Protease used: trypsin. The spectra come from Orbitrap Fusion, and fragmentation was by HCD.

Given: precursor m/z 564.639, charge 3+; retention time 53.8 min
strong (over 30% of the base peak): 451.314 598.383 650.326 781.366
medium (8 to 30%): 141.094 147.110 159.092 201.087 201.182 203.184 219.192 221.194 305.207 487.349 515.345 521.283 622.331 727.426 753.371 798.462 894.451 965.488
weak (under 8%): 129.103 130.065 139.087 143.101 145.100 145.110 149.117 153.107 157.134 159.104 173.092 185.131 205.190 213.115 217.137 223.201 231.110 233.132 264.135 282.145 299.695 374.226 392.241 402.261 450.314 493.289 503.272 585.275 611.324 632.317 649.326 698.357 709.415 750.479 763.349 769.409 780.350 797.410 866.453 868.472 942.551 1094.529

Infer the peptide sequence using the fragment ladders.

Precursor at m/z 564.639 and 3+, hence neutral mass 1690.895 Da.

Take water plus a proton (19.018) as the start and read the y series from the C-terminus:
y1 451.314: +432.296 = K(+304.21)
y2 598.383: +147.069 = F
y3 727.426: +129.043 = E
y4 798.462: +71.036 = A
The gap from the last y ion to the whole peptide (MH+) is 893.44, which corresponds to an unresolved gap

b ladder (N-terminus first), start = proton (1.007):
b1 392.241: +391.234 = S with the terminal +304.21
b2 521.283: +129.042 = E
b3 650.326: +129.043 = E
b4 781.366: +131.040 = M
b5 894.451: +113.085 = L/I
b6 965.488: +71.037 = A
b7 1094.529: +129.041 = E
MH+ - H2O - last b ion: 579.36 = maybe F + K(+304.21); order not shown

Spectrum assigned to (itraq8)-SEEMIAEFK(itraq8) (calc. 1690.906 Da). Caveat: nothing in these steps tells L from I.

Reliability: 0.99
Fragment assignments: 173.092 (int. AE-CO) | 201.087 (int. AE) | 299.695 (y2(2+)) | 392.241 (b1) | 451.314 (y1) | 493.289 (a2) | 503.272 (b2-H2O) | 521.283 (b2) | 598.383 (y2) | 622.331 (a3) | 632.317 (b3-H2O) | 650.326 (b3) | 709.415 (y3-H2O) | 727.426 (y3) | 753.371 (a4) | 763.349 (b4-H2O) | 781.366 (b4) | 798.462 (y4) | 866.453 (a5) | 894.451 (b5) | 965.488 (b6) | 1094.529 (b7)